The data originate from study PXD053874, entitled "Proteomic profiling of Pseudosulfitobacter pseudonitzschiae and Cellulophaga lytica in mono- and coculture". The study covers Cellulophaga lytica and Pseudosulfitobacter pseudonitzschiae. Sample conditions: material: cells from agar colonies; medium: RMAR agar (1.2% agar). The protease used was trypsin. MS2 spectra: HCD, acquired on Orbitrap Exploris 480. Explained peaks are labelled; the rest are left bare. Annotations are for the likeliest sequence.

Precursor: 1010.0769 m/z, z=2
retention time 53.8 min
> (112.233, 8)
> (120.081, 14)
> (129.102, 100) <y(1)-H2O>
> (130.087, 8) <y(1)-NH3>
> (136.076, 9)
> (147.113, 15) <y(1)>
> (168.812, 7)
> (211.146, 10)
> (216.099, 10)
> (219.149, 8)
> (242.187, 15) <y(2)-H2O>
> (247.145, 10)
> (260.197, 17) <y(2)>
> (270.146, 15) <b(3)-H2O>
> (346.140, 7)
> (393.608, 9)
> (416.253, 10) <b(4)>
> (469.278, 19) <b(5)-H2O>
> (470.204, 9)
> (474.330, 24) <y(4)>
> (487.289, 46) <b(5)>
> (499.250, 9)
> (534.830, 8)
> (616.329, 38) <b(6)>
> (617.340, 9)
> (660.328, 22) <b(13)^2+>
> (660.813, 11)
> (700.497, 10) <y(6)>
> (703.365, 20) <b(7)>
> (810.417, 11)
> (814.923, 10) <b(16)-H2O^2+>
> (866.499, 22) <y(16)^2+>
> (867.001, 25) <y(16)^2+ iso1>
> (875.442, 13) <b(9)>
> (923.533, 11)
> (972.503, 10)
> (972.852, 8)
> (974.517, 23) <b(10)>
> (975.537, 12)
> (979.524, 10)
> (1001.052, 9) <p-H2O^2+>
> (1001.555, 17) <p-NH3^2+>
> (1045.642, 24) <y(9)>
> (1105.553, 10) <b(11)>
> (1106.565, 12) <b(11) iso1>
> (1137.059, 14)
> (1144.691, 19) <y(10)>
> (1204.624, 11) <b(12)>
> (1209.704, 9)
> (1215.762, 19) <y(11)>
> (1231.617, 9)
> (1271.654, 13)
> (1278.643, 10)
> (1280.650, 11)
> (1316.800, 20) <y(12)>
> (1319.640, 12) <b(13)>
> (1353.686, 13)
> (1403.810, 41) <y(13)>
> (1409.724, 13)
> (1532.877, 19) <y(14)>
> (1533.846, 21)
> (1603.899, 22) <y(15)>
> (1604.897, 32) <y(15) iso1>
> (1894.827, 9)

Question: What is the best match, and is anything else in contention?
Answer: SSIKAESTAVMVDIITILK, probability 99%

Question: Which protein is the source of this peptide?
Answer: OmpA/MotB domain protein (Celly_1243, F0RGP2, Cellulophaga lytica), residues 355 to 373.

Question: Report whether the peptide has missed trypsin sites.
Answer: 1, after K4.

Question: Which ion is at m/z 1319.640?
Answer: m/z 1319.640 is b(13): the first 13 residues (SSIKAESTAVMVD), charge 1+.